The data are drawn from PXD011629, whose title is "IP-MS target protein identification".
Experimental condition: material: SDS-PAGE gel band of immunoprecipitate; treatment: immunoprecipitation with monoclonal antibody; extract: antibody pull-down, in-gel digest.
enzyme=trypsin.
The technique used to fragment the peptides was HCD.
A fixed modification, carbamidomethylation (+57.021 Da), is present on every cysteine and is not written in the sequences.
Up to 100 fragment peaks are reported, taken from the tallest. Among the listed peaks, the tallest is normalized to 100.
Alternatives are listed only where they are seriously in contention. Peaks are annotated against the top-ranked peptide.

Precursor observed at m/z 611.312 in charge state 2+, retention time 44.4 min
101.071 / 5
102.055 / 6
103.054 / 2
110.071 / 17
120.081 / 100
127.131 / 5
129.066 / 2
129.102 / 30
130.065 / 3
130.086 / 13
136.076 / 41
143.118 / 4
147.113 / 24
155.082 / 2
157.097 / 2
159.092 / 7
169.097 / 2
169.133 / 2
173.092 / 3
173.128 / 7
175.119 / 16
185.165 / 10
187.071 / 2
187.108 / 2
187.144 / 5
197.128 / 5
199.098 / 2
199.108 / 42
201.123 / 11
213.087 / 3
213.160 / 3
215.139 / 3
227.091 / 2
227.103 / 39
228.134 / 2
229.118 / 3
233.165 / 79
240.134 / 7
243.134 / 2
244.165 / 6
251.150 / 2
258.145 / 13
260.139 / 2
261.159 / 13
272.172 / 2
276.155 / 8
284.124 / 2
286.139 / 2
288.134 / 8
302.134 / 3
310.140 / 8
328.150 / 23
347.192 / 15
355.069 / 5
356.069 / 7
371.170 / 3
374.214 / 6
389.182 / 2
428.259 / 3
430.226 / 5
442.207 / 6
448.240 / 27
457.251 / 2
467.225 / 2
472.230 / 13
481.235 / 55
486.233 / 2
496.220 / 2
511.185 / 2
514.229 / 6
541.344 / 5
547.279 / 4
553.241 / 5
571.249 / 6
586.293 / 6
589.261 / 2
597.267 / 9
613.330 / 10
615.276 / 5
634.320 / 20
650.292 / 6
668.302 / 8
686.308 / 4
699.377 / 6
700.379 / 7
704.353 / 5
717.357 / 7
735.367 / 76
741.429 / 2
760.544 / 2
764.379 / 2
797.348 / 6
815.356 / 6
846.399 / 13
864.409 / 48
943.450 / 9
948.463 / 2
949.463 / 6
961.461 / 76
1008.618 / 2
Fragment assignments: 147.113 y1+, 276.155 y2+, 347.192 y3+, 448.240 y4+, 634.320 y5+, 735.367 y6+, 864.409 y7+, 961.461 y8+, 481.235 y8++, 261.159 b2+, 129.102 y1-H2O+, 130.086 y1-NH3+, 258.145 y2-H2O+, 430.226 y4-H2O+, 717.357 y6-H2O+, 846.399 y7-H2O+, 943.450 y8-H2O+, 472.230 y8-H2O++, 233.165 a2+, 155.082 int(TA-H2O), 173.092 int(TA), 199.108 int(PE-CO), 227.103 int(PE), 260.139 int(TW-CO), 284.124 int(TAE-H2O), 288.134 int(TW), 302.134 int(TAE), 310.140 int(PET-H2O), 328.150 int(PET), 371.170 int(TWT-H2O), 389.182 int(TWT), 514.229 int(PETW), 615.276 int(PETWT), 102.055 immonium E, 120.081 immonium F, 159.092 immonium W
Leading candidate: LFPETWTAEK (0.99)
Modifications: none | Theoretical neutral mass: 1220.6077 Da | Matched intensity: 71% | Backbone bonds with an ion: 8 of 9 | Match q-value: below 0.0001